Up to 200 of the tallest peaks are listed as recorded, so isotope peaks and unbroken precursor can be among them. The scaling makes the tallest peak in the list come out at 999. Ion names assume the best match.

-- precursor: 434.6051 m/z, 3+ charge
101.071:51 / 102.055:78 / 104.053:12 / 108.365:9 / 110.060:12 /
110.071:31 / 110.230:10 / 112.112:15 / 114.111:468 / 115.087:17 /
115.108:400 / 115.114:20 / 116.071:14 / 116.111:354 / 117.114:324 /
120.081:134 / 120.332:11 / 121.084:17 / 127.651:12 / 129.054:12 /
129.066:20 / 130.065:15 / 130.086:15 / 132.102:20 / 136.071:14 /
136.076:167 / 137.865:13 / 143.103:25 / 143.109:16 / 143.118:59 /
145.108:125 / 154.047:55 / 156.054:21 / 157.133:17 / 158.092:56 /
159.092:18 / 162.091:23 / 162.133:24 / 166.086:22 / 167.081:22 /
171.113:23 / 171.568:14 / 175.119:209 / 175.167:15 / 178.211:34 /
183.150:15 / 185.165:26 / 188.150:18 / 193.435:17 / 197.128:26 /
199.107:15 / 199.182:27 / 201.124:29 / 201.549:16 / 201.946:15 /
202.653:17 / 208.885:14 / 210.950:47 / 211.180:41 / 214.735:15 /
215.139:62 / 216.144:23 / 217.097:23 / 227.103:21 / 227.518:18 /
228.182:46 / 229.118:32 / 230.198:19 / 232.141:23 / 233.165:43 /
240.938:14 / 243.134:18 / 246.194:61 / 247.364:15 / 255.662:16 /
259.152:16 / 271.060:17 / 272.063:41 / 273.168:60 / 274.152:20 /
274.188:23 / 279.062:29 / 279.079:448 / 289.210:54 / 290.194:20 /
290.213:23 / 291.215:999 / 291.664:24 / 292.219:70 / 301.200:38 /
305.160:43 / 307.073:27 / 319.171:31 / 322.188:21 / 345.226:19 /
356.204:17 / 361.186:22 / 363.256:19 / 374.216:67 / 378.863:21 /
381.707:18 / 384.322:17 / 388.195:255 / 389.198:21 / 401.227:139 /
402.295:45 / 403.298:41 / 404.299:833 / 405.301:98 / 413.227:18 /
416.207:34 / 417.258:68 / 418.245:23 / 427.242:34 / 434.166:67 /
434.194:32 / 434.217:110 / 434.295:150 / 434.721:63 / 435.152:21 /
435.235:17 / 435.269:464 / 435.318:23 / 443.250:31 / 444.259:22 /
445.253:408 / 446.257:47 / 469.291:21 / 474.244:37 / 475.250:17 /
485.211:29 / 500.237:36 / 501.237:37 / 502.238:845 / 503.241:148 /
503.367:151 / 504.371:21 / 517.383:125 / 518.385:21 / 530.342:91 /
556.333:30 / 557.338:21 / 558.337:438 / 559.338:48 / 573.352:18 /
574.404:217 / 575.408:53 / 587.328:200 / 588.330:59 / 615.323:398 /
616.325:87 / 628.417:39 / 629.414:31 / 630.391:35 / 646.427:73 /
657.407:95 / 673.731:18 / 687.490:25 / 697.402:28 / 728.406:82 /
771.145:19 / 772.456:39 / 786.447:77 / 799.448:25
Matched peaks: {"291.22": "y1+ +K[iTRAQ4plex]", "404.30": "y2+ +L", "202.65": "y2++", "503.37": "y3+ +V", "574.40": "y4+ +A", "687.49": "y5+ +L", "273.17": "b2+ +[iTRAQ4plex]-AG", "388.20": "b3+ +D", "502.24": "b4+ +N", "615.32": "b5+ +I", "728.41": "b6+ +L", "799.45": "b7+ +A", "274.19": "y1-NH3+", "485.21": "b4-NH3+", "188.15": "a1+", "474.24": "a4+", "587.33": "a5+", "143.12": "internal-AV-CO", "171.11": "internal-AV", "145.11": "intact tag", "114.11": "tag reporter", "115.11": "tag reporter", "115.11": "tag reporter", "116.11": "tag reporter", "117.11": "tag reporter", "292.22": "y1+ M+1", "389.20": "b3+ M+1", "405.30": "y2+ M+1", "475.25": "a4+ M+1", "503.24": "b4+ M+1", "504.37": "y3+ M+1", "575.41": "y4+ M+1", "588.33": "a5+ M+1", "616.33": "b5+ M+1"}
Best candidate: [iTRAQ4plex]-AGDNILAVLK[iTRAQ4plex]
Estimated probability: 0.99
Modified residues: an iTRAQ 4-plex tag on the N-terminus and an iTRAQ 4-plex tag on K10; Theoretical neutral mass: 1300.7958 Da; Error: -1.8 ppm; Intensity explained: 51%; Bond coverage: 8 of 9; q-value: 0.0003; Protein match: Endoplasmic reticulum metallopeptidase 1 (Ermp1, Q3UVK0); Neutral mass: 1300.793 Da

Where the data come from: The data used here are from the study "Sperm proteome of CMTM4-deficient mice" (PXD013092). Sampled organism(s): Mus musculus. Experimental condition: material: sperm; itraq mix: Cmtm4 knockout and wild type. The digest was prepared with trypsin. The instrument used was Q Exactive.